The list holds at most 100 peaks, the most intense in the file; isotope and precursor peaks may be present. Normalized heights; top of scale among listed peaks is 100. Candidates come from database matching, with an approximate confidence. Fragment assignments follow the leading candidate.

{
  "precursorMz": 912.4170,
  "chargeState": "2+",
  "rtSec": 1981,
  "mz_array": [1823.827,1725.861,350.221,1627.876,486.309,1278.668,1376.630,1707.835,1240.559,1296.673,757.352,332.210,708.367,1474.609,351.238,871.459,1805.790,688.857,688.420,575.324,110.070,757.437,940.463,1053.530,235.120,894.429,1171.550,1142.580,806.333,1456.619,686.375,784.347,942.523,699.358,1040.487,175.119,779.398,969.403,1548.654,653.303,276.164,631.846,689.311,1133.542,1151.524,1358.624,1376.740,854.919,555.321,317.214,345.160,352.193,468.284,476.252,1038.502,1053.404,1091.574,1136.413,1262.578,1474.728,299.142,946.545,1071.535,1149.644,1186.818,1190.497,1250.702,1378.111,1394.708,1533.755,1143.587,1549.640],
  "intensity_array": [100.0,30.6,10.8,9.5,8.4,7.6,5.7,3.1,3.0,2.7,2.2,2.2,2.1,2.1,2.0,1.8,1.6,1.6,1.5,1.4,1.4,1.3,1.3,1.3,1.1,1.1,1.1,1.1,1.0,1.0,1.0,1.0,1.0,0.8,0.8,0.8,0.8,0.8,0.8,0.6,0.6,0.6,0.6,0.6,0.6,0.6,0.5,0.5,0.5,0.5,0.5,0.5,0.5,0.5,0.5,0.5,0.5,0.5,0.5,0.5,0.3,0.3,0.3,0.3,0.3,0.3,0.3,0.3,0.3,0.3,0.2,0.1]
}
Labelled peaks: 175.119 [y1], 276.164 [y2], 486.309 [y4], 653.303 [y5], 784.347 [y6], 1136.413 [y9], 1474.609 [y12], 806.333 [y13++], 350.221 [b3], 575.324 [b5], 688.420 [b6], 1040.487 [b9], 1171.550 [b10], 1548.654 [b13], 555.321 [y5-H3PO4], 686.375 [y6-H3PO4], 871.459 [y8-H3PO4], 1151.524 [y10-H3PO4], 1376.630 [y12-H3PO4], 1456.619 [y12-H2O], 757.352 [y13-H3PO4++], 332.210 [b3-H2O], 757.437 [b7-H3PO4], 894.429 [b8-H2O], 942.523 [b9-H3PO4], 1240.559 [b11-H3PO4], 110.070 [imm H]
Plausible peptides: {"VLHPQLS[+79.9663]GQMS[+79.9663]PLTR": 0.99}
Modifications: phosphorylation on S7 and phosphorylation on S11; Calculated mass: 1822.8202 Da; Error: -0.4 ppm; Backbone bonds with an ion: 9 of 14; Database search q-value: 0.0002; Measured neutral mass: 1822.819 Da

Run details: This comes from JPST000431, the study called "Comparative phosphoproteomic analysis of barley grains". The sample: organism: Hordeum vulgare; material: seed embryo; extract: phosphopeptide enrichment (HAMMOC). Proteins were digested with trypsin. Tandem mass spectra were obtained on TripleTOF 5600.